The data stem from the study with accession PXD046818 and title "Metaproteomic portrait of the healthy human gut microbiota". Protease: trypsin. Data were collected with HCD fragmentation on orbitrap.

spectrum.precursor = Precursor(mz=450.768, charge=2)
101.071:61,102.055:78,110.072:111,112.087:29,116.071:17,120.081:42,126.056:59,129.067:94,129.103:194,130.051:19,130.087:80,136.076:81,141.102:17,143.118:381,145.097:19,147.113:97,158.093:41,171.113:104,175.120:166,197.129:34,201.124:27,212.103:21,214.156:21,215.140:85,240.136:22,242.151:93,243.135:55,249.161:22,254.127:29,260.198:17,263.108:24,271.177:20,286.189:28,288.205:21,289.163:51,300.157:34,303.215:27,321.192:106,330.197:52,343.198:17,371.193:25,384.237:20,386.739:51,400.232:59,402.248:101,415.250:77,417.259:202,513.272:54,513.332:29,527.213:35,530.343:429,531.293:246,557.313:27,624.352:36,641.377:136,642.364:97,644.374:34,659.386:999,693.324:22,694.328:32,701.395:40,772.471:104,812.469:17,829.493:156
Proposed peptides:
1. AGIEINRK, 0.99
Chemical formula: C38H69N13O12
Share of listed intensity explained: 73%
Bonds covered: 7 of 7
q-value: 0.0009
Stretches of unproven order: none
Assigned peaks: 101.071 [a2], 102.055 [imm E], 112.087 [imm R-NH3], 129.067 [b2], 129.103 [y1-H2O], 130.087 [y1-NH3], 143.118 [int(GI-CO)], 147.113 [y1], 171.113 [int(GI)], 214.156 [a3], 215.140 [int(IE-CO)], 242.151 [b3], 243.135 [int(IE)], 286.189 [y2-NH3], 300.157 [int(GIE)], 303.215 [y2], 321.192 [y5-H2O²⁺], 330.197 [y5²⁺], 343.198 [a4], 371.193 [b4], 384.237 [int(INR)], 386.739 [y6²⁺], 400.232 [y3-NH3], 415.250 [y7²⁺], 417.259 [y3], 530.343 [y4], 641.377 [y5-H2O], 642.364 [y5-NH3], 659.386 [y5], 772.471 [y6], 812.469 [y7-NH3], 829.493 [y7]